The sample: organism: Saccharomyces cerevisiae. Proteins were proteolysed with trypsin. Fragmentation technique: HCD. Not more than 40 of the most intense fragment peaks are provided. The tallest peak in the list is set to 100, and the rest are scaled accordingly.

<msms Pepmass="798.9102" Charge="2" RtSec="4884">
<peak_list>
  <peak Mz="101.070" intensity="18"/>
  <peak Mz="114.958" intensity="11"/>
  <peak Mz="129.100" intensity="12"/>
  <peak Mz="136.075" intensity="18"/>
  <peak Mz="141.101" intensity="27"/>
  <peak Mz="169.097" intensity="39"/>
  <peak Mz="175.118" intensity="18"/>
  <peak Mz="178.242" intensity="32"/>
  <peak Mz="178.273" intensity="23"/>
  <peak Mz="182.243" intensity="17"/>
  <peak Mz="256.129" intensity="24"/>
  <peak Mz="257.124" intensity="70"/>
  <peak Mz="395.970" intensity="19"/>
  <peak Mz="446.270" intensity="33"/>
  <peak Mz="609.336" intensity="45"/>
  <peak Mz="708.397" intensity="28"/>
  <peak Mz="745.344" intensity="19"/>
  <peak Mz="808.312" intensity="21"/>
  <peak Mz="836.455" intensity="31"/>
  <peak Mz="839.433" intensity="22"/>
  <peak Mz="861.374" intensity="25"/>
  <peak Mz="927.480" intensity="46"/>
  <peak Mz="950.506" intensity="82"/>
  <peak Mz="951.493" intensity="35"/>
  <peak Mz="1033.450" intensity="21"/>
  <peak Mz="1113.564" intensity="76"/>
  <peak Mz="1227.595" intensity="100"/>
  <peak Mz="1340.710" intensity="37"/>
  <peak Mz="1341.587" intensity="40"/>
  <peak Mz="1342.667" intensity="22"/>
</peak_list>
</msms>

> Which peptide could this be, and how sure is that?
GAQLNYNQVYGTLR (prob. 99%)

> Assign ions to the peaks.
* 101.070 = a2
* 136.075 = Imm-Y
* 175.118 = y1
* 257.124 = b3
* 446.270 = y4
* 609.336 = y5
* 708.397 = y6
* 836.455 = y7
* 950.506 = y8
* 1113.564 = y9
* 1227.595 = y10
* 1340.710 = y11

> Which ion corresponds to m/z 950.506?
That's y8 at m/z 950.506, in other words the last 8 residues (NQVYGTLR), charge 1+.

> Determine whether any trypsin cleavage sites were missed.
The peptide contains none.

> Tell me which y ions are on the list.
y1, y4, y5, y6, y7, y8, y9, y10 and y11.